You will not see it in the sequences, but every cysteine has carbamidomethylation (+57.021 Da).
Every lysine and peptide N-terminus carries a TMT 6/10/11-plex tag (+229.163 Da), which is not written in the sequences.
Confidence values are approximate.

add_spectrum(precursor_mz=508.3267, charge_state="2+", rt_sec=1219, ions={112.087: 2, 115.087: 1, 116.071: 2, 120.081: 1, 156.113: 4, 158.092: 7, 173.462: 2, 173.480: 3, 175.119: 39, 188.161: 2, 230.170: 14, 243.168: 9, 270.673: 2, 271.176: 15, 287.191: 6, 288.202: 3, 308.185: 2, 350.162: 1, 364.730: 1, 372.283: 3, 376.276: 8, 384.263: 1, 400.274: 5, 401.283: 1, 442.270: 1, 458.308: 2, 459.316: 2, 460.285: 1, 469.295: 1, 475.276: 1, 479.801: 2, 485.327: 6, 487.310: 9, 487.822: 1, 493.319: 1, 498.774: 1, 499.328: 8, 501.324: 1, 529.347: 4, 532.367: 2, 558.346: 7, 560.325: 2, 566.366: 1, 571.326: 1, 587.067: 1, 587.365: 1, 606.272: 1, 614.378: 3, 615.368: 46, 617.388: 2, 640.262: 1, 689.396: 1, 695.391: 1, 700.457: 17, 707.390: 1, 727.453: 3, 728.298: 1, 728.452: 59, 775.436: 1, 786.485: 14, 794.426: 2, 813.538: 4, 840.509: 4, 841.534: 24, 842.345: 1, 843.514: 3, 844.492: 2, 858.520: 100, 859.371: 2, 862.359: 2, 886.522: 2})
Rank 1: GLSAGLLR
Assignment confidence: 99%
Mods: only the fixed ones; Monoisotopic mass: 1014.6389 Da; Share of listed intensity explained: 57%; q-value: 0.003; Order taken from the database: none
What each peak is:
112.09,R-NH3 immonium
158.09,y1-NH3
175.12,y1
230.17,whole tag
271.18,y2-NH3
287.19,b1
288.20,y2
372.28,a2
384.26,y3-NH3
400.27,b2
401.28,y3
458.31,y4
459.32,a3
469.30,b3-H2O
487.31,b3
499.33,prec-H2O(2+)
529.35,y5
558.35,b4
615.37,b5
700.46,a6
728.45,b6
813.54,a7
841.53,b7

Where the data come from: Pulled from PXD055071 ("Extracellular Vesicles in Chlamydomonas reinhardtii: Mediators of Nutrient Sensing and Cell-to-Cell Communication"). The sample material stems from Chlamydomonas reinhardtii. The proteins underwent trypsin digestion. The mass spectrometer used was Orbitrap Fusion, with HCD as the fragmentation method.